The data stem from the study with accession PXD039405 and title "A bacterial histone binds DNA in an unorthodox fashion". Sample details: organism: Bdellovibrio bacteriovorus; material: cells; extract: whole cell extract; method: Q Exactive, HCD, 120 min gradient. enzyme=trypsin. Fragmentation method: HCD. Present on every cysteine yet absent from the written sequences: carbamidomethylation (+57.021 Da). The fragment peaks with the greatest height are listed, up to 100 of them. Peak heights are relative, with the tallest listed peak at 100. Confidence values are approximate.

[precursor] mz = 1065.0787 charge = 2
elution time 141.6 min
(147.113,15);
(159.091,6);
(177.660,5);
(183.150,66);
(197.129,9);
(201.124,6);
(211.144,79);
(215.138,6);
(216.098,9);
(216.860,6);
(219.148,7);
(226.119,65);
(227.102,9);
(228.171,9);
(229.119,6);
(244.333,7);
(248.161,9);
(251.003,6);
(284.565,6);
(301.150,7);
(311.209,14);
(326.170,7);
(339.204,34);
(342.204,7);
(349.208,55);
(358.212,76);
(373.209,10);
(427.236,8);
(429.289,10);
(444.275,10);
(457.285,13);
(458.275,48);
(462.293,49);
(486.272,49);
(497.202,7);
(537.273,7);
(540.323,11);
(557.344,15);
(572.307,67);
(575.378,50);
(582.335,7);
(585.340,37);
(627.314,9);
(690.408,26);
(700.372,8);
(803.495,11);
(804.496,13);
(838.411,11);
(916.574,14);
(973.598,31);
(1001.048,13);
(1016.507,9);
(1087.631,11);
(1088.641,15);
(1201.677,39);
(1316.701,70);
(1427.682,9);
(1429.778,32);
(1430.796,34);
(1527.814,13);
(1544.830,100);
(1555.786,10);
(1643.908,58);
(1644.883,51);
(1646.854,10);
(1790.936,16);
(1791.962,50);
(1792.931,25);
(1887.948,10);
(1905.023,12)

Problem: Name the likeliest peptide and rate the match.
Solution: GAPLFVDIDNNGLLDILTTK
Probability correct: 99%

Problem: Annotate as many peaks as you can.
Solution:
m/z 147.113: y1
m/z 183.150: int PL-CO
m/z 197.129: int LT-H2O
m/z 201.124: int DI-CO
m/z 211.144: int PL
m/z 215.138: int LT
m/z 226.119: b3
m/z 229.119: int DI
m/z 248.161: y2
m/z 311.209: a4
m/z 339.204: b4
m/z 342.204: int LLD
m/z 349.208: y3
m/z 358.212: int PLF
m/z 444.275: y4-H2O
m/z 457.285: int PLFV
m/z 458.275: a5
m/z 462.293: y4
m/z 486.272: b5
m/z 557.344: a6
m/z 572.307: int PLFVD
m/z 575.378: y5
m/z 585.340: b6
m/z 690.408: y6
m/z 700.372: b7
m/z 803.495: y7
m/z 916.574: y8
m/z 973.598: y9
m/z 1001.048: y18²⁺
m/z 1087.631: y10
m/z 1088.641: y10 isotope
m/z 1201.677: y11
m/z 1316.701: y12
m/z 1429.778: y13
m/z 1527.814: y14-NH3
m/z 1544.830: y14
m/z 1643.908: y15
m/z 1790.936: y16

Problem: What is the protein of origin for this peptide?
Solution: Rhs family protein (B9G79_16685, A0A1Z3NCC8, Bdellovibrio bacteriovorus), residues 104 to 123.

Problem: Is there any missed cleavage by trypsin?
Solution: The peptide contains none.

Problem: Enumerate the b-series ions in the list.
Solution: b3, b4, b5, b6 and b7.

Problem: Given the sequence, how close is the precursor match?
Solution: The computed m/z is 1065.0781; the error is therefore +0.6 ppm.